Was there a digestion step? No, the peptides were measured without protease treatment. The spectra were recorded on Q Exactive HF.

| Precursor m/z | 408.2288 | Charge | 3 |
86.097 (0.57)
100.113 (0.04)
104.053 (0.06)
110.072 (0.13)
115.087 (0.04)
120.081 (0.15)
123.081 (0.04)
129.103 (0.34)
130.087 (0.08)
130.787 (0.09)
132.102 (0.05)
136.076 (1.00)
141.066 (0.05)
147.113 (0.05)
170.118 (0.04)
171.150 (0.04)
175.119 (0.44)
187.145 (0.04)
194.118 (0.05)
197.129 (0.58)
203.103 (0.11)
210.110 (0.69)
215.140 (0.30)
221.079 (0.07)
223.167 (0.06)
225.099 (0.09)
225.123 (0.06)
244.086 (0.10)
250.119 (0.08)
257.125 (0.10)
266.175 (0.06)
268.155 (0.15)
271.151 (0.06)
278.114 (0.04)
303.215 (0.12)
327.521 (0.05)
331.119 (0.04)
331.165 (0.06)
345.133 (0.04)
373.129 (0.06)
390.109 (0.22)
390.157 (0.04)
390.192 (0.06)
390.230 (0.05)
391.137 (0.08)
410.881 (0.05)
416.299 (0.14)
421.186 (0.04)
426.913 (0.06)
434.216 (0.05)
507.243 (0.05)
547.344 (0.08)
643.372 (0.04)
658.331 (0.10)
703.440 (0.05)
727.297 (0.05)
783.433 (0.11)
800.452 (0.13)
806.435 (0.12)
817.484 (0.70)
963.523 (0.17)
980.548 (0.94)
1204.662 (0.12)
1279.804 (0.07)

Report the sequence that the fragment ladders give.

Since the precursor at m/z 408.2288 has charge 3+, its neutral mass is 1221.665 Da.

The y series is read from the C-terminus and starts from water plus a proton (19.018):
y1 175.119: +156.101 = R
y2 303.215: +128.096 = K
y3 416.299: +113.084 = L/I
y4 547.344: +131.045 = M
y5 703.440: +156.096 = R
y6 817.484: +114.044 = N
y7 980.548: +163.064 = Y
Step from the final y ion to the whole peptide (MH+): 242.12 = a mass that would fit E + L/I, or K + N

These steps get as far as (242.12 Da)YNRMLKR, leaving the gaps open. Leu and Ile weigh the same, so both are written L.

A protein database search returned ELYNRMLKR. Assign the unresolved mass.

Gap 242.12 -> EL (242.127)
Calculated mass 1221.665 Da; observed 1221.665 Da.

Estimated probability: 0.99
Matched peaks: 86.097 is L/I immonium | 104.053 is M immonium | 136.076 is Y immonium | 175.119 is y_1 | 215.140 is a_2 | 225.123 is b_2-H2O | 250.119 is internal YN-CO | 271.151 is internal NR | 278.114 is internal YN | 303.215 is y_2 | 327.521 is y_7 3+ | 416.299 is y_3 | 434.216 is internal YNR | 547.344 is y_4 | 658.331 is b_5-H2O | 703.440 is y_5 | 800.452 is y_6-NH3 | 817.484 is y_6 | 963.523 is y_7-NH3 | 980.548 is y_7